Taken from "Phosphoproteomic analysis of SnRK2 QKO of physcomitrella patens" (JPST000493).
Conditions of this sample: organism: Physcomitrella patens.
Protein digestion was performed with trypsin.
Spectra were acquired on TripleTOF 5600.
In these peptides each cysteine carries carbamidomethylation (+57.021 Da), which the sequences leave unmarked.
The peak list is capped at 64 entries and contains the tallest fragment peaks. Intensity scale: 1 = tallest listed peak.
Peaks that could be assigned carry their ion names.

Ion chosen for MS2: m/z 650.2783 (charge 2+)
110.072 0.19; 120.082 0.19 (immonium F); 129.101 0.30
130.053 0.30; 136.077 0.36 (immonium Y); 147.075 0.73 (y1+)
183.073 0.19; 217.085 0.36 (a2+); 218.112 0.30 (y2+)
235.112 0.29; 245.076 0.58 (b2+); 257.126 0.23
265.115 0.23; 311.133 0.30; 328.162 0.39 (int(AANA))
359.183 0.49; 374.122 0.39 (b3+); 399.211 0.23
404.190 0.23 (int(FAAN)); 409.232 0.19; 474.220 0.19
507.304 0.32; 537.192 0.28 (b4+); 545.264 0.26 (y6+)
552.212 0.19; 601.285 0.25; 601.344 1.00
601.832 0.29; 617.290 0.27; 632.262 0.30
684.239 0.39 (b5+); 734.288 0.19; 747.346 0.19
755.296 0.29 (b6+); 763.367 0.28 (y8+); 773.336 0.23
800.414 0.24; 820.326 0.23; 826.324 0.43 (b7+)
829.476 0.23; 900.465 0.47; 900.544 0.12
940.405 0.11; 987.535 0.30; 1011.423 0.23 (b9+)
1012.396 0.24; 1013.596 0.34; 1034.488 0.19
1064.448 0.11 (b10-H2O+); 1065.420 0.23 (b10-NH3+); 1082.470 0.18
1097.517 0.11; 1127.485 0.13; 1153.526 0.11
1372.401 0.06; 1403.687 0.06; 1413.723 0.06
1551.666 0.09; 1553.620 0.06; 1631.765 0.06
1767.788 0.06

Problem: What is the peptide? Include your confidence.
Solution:
- DEEYFAANAAAQ (99%)

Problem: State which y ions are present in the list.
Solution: y1, y2, y6 and y8.

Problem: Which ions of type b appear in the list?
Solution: b2, b3, b4, b5, b6, b7 and b9.